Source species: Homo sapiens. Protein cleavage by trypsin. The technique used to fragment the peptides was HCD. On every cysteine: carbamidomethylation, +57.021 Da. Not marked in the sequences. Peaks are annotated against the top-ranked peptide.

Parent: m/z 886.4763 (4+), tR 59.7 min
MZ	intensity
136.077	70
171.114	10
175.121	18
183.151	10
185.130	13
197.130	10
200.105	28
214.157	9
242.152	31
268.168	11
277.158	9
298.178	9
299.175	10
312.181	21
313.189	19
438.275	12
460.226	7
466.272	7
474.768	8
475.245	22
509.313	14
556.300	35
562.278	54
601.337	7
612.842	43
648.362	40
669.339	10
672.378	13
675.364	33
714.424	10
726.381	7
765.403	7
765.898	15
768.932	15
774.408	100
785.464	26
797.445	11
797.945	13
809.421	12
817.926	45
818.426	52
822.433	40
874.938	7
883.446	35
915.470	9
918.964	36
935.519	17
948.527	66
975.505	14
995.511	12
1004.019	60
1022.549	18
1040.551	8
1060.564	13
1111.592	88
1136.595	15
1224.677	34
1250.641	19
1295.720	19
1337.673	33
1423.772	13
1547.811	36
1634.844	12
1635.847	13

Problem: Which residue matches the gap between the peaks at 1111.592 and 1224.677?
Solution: The spacing comes out at 113.085. That corresponds to leucine or isoleucine (L/I), residue mass 113.084.

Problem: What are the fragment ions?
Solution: imm Y at 136.077, int IG at 171.114, y1 at 175.121, int LA at 185.130, int PV at 197.130, int AQ at 200.105, int LQ-CO at 214.157, int LQ at 242.152, b3 at 268.168, int YL at 277.158, int SPL at 298.178, int QIG at 299.175, y2 at 312.181, int LAQ at 313.189, int PVLQ at 438.275, y3 at 475.245, b5 at 509.313, y4 at 562.278, int PVLQY at 601.337, y11^2+ at 669.339, b6 at 672.378, y5 at 675.364, int PVLQYL at 714.424, y13-H2O^2+ at 765.403, y13-NH3^2+ at 765.898, y13^2+ at 774.408, b7 at 785.464, y14^2+ at 817.926, y14^2+ 13C at 818.426, y6 at 822.433, y15-NH3^2+ at 874.938, y15^2+ at 883.446, y16^2+ at 918.964, y7 at 935.519, b8 at 948.527, y17^2+ at 975.505, y18-NH3^2+ at 995.511, y18^2+ at 1004.019, y8 at 1022.549, y19^2+ at 1060.564, b9 at 1111.592, y9 at 1136.595, b10 at 1224.677, y10 at 1250.641, b11 at 1295.720, y11 at 1337.673, b12 at 1423.772, y13 at 1547.811, y14 at 1634.844, y14 13C at 1635.847

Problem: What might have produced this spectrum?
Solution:
1) APVLQYLYYLAQIGIAMSPLSNNSLFLSYHR (confidence 0.90)
2) PAVLQYLYYLAQIGIAMSPLSNNSLFLSYHR (confidence 0.10)

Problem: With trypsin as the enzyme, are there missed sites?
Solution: Missed sites: 0.

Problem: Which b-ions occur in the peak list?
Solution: b3, b5, b6, b7, b8, b9, b10, b11 and b12.

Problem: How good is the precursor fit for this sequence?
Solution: Calculated m/z: 886.4681; error: +9.3 ppm.